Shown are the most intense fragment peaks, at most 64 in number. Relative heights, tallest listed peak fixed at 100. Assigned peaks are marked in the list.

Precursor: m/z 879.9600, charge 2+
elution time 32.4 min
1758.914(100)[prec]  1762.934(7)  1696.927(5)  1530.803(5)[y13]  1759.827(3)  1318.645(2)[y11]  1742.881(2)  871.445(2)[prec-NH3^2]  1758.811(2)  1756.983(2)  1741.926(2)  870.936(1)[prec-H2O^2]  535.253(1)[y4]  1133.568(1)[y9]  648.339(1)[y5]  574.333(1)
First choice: LDVLANKNQDIEVC(cam)K, fairly high, 90%
Formula: C74H127N21O26S
Intensity explained: 83%
Backbone bonds with an ion: 5 of 14
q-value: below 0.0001
Measured neutral mass: 1757.905 Da

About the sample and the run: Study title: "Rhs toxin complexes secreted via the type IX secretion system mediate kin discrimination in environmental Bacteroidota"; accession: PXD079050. The specimen is from Chryseobacterium nematophagum. Conditions of this sample: material: culture supernatant (secreted proteins); time: overnight culture; extract: TCA precipitation. The proteins underwent trypsin digestion. MS/MS acquired on timsTOF HT.